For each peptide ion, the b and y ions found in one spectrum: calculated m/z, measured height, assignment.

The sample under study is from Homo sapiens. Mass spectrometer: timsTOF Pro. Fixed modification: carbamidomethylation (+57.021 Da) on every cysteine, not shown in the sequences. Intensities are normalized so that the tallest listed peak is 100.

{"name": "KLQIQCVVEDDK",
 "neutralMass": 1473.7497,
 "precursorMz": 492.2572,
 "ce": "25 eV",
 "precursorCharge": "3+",
 "mz_values": [506.209,262.140,605.278,864.377,386.213,306.197,771.418,483.329,370.245,611.388,704.346,485.281,377.167,617.293,870.487],
 "intensity_values": [100,42,34,32,32,30,28,26,26,25,24,22,21,10,8],
 "ann": ["y4","y2","y5","y7","b6^2","b5^2","b6","b4","b3","b5","y6","b8^2","y3","y10^2","b7"]}

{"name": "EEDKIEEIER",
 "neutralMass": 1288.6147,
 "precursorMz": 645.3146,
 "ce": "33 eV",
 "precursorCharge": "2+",
 "mz_values": [788.415,1031.537,304.162,374.119,546.288,916.510,615.298,1160.579,675.331,744.341,417.246],
 "intensity_values": [100,70,68,68,64,62,46,45,32,19,15],
 "ann": ["y6","y8","y2","b3","y4","y7","b5","y9","y5","b6","y3"]}

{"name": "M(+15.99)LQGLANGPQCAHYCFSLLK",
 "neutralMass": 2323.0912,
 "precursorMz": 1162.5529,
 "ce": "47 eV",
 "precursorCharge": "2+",
 "mz_values": [630.328,446.207,607.381,373.281,767.412,1067.534,744.371,559.291],
 "intensity_values": [100,82,61,60,32,28,16,12],
 "ann": ["b6","b4","y5","y3","y6","y8","b7","b5"]}

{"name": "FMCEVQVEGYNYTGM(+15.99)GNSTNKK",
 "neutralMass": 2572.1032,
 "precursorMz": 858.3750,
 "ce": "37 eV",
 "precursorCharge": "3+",
 "mz_values": [953.934,889.904,1003.468,1148.004,439.147,775.849,1053.499,1067.989,795.316,840.370,665.806,279.116,667.258,490.298,1080.449,1330.606,448.219,748.395,527.253,568.189,1214.006,894.385,952.452,1023.427,895.430,1493.669,747.338,577.330,1216.563,389.251],
 "intensity_values": [100,99,75,73,70,69,63,60,59,55,54,51,48,46,46,41,39,36,34,30,30,29,29,25,24,17,16,8,8,7],
 "ann": ["y17^2","y16^2","y18^2","y20^2","b3","y14^2","y10","y19^2","b6","y15^2","y12^2","b2","b5","y4","b9","y12","y8^2","y7","y10^2","b4","b21^2","b7","y9","b8","y8","y13","y13^2","y5","y11","y3"]}

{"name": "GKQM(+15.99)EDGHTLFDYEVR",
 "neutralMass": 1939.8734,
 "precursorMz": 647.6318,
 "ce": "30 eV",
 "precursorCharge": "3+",
 "mz_values": [274.187,500.711,828.389,566.293,814.357,681.320,762.309,590.293,557.253,941.473,314.182,450.187,471.240,676.318,1042.520,834.354,688.301,403.230,618.804,705.287,769.833,878.386,630.788,461.218,1179.579,899.368,1351.628,740.839,590.260],
 "intensity_values": [100,97,91,70,67,62,62,58,55,55,55,55,50,50,49,46,45,44,44,44,43,43,42,41,35,32,32,31,27],
 "ann": ["y2","b9^2","y6","y4","y13^2","y5","b7","y9^2","b10^2","y7","b3","b8^2","y7^2","y11^2","y8","b14^2","b12^2","y3","y10^2","b6","b13^2","y14^2","b11^2","b4","y9","b8","y11","y12^2","b5"]}

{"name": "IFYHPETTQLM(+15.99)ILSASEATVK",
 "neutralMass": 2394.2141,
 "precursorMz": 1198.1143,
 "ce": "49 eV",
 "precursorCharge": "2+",
 "mz_values": [561.282,634.341,787.377,888.425,1018.578,1278.697,1117.531,418.266,705.378],
 "intensity_values": [100,80,47,46,44,43,37,32,9],
 "ann": ["b4","y6","b6","b7","y10","y12","b9","y4","y7"]}

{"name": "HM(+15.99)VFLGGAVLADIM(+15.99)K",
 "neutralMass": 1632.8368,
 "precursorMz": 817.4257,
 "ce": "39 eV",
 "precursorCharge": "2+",
 "mz_values": [294.148,531.238,706.380,384.170,644.323,928.471,1250.681,522.259,829.403,933.507,1041.555,701.344,758.365,407.232,285.102,990.529],
 "intensity_values": [100,69,69,64,59,50,50,38,35,33,31,26,25,23,10,10],
 "ann": ["y2","b4","y6","b3","b5","b9","y12","y4","b8","y9","b10","b6","b7","y3","b2","y10"]}

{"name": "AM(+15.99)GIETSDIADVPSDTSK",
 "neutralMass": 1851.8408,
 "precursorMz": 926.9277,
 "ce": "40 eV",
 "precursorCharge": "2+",
 "mz_values": [634.304,733.373,276.101,821.335,518.228,234.145,1032.521,1234.580,537.251,919.437,219.080,389.185,848.400,450.219,1147.548,1005.456,619.276,934.419,1219.551,1335.627,706.308,1464.670,1120.483],
 "intensity_values": [100,37,32,26,24,24,24,23,21,21,20,20,18,18,17,12,11,11,10,10,9,5,4],
 "ann": ["y6","y7","b3","b8","b5","y2","y10","y12","y5","y9","b2","b4","y8","y4","y11","b10","b6","b9","b12","y13","b7","y14","b11"]}

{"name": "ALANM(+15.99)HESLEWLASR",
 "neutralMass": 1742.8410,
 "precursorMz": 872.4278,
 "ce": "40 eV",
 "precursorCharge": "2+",
 "mz_values": [333.188,370.208,1090.553,1227.612,783.345,874.478,961.510,517.244,983.461,761.394,262.151,446.272,1482.705,1569.737,654.303,1374.647,1298.583,870.377,632.352],
 "intensity_values": [100,85,83,83,73,70,68,64,63,58,54,53,50,46,41,37,32,30,24],
 "ann": ["y3","b4","y9","y10","b7","y7","y8","b5","b9","y6","y2","y4","b13","b14","b6","y11","b11","b8","y5"]}